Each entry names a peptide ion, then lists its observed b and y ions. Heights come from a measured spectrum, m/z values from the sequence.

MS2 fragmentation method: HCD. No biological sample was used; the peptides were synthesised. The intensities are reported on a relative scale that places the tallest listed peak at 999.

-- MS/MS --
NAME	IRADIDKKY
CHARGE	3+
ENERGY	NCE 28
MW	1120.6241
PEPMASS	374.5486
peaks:
182.081:70 [y1]
219.639:90 [y3++]
228.632:100 [b4++]
270.192:40 [b2]
277.153:60 [y4++]
310.176:170 [y2]
333.695:280 [y5++]
341.230:20 [b3]
426.727:20 [y7++]
438.271:130 [y3]
456.257:999 [b4]
470.782:90 [b8++]
504.777:80 [y8++]
553.298:240 [y4]
569.341:70 [b5]
666.382:10 [y5]
684.367:210 [b6]
812.462:60 [b7]

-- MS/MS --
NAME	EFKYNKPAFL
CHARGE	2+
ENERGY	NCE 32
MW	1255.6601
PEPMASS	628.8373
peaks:
132.102:220 [y1]
277.118:80 [b2]
279.170:759 [y2]
350.207:40 [y3]
405.213:50 [b3]
447.260:999 [y4]
454.237:40 [b7++]
490.782:579 [y8++]
563.290:210 [b9++]
564.316:180 [y9++]
568.277:220 [b4]
575.355:390 [y5]
682.320:80 [b5]
689.398:400 [y6]
810.414:90 [b6]
852.461:829 [y7]
907.467:30 [b7]
978.504:110 [b8]
980.556:360 [y8]
1125.573:60 [b9]

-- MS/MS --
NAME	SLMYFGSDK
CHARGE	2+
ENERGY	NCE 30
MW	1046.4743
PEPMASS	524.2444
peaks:
147.113:40 [y1]
201.123:549 [b2]
262.140:40 [y2]
332.164:80 [b3]
349.172:40 [y3]
406.193:170 [y4]
424.186:40 [y7++]
553.262:380 [y5]
716.325:569 [y6]
847.365:999 [y7]

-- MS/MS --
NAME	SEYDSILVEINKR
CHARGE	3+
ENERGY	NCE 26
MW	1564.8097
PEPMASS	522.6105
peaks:
175.119:10 [y1]
217.082:360 [b2]
379.730:20 [y6++]
380.145:10 [b3]
417.257:20 [y3]
436.272:60 [y7++]
492.814:30 [y8++]
530.341:30 [y4]
536.330:130 [y9++]
593.843:250 [y10++]
659.383:90 [y5]
675.375:999 [y11++]
739.896:40 [y12++]
758.452:80 [y6]
871.536:60 [y7]

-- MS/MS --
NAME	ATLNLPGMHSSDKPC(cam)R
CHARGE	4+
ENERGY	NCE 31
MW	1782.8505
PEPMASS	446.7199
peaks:
173.092:130 [b2]
175.119:50 [y1]
216.605:30 [y3++]
280.652:20 [y4++]
424.526:350 [y11+++]
425.198:160 [y7++]
432.202:200 [y3]
462.220:30 [y12+++]
493.727:200 [y8++]
559.247:60 [y9++]
560.297:200 [y4]
587.758:270 [y10++]
636.285:999 [y11++]
675.324:40 [y5]
692.827:80 [y12++]
749.848:40 [y13++]
762.356:80 [y6]
849.388:160 [y7]
986.447:60 [y8]
1174.509:20 [y10]
1271.562:10 [y11]

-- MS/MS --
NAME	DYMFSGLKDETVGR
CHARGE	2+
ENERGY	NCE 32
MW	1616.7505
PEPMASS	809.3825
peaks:
175.119:90 [y1]
232.140:100 [y2]
279.098:999 [b2]
331.209:60 [y3]
402.714:40 [y7++]
410.138:450 [b3]
432.257:150 [y4]
459.256:20 [y8++]
487.767:70 [y9++]
531.283:280 [y10++]
557.206:60 [b4]
561.299:360 [y5]
604.817:490 [y11++]
644.238:20 [b5]
670.337:440 [y12++]
676.326:350 [y6]
701.260:40 [b6]
751.869:220 [y13++]
804.421:410 [y7]
814.344:20 [b7]
917.505:150 [y8]
974.527:519 [y9]
1057.466:50 [b9]
1061.559:849 [y10]
1186.509:20 [b10]
1208.627:539 [y11]
1339.667:160 [y12]

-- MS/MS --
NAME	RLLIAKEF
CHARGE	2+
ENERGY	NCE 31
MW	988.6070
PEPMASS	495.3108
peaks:
166.086:340 [y1]
270.192:30 [b2]
295.129:60 [y2]
383.277:110 [b3]
412.771:869 [b7++]
423.224:80 [y3]
494.261:40 [y4]
496.361:390 [b4]
567.398:999 [b5]
695.493:799 [b6]
824.535:100 [b7]

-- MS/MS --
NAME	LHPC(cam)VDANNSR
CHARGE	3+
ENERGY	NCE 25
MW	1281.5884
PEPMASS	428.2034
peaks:
175.119:120 [y1]
245.622:30 [y4++]
251.150:739 [b2]
254.620:90 [b4++]
262.151:300 [y2]
281.141:60 [y5++]
361.668:370 [b6++]
376.194:829 [y3]
397.187:40 [b7++]
490.237:999 [y4]
508.234:959 [b4]
516.730:120 [y9++]
561.274:759 [y5]
607.302:270 [b5]
676.301:669 [y6]
722.329:450 [b6]
793.366:160 [b7]

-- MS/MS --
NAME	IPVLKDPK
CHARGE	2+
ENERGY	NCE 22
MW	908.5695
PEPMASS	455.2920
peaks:
147.113:10 [y1]
211.144:30 [b2]
244.166:999 [y2]
310.213:20 [b3]
398.750:160 [y7++]
423.297:10 [b4]
551.392:20 [b5]
600.372:20 [y5]
666.419:779 [b6]
699.440:50 [y6]
796.493:40 [y7]